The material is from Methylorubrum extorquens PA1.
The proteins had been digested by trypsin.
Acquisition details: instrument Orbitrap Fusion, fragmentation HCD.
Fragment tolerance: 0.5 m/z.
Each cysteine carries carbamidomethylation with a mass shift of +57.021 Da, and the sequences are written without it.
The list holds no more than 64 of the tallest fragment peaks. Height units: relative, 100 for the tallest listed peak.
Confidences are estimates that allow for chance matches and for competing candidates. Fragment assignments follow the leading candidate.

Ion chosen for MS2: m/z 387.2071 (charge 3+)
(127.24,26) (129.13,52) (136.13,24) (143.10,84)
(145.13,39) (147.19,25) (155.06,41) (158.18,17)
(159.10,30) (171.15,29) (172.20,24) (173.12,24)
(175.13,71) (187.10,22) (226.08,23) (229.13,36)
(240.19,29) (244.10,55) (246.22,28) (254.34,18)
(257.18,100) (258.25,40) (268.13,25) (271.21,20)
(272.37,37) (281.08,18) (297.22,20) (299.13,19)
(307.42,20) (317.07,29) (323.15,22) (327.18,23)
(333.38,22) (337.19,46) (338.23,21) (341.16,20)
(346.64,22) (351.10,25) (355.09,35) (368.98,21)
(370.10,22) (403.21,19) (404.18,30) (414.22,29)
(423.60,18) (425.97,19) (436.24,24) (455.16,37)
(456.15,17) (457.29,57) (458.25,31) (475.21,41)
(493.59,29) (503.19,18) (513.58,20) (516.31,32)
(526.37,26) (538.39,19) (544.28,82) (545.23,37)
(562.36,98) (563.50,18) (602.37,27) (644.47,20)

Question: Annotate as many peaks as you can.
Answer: 145.13 [b(2)], 175.13 [y(1)], 246.22 [y(2)], 299.13 [b(4)], 317.07 [y(3)], 404.18 [y(4)], 475.21 [y(5)], 493.59 [b(12)++], 562.36 [y(6)], 563.50 [y(6) M+1]

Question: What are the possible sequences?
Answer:
#1 SGPGLSVSASAAR [99%]

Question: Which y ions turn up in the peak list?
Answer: y1, y2, y3, y4, y5 and y6.

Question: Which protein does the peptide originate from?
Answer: Cyclic nucleotide-binding protein (BK022_21830, A0A1S1P1D7), residues 2 to 14 (shared; other genes: 1).

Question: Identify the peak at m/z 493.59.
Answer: Peak m/z 493.59 -> b(12)++: the first 12 residues (SGPGLSVSASAA), charge 2+.

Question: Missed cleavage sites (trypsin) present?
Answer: The peptide contains none.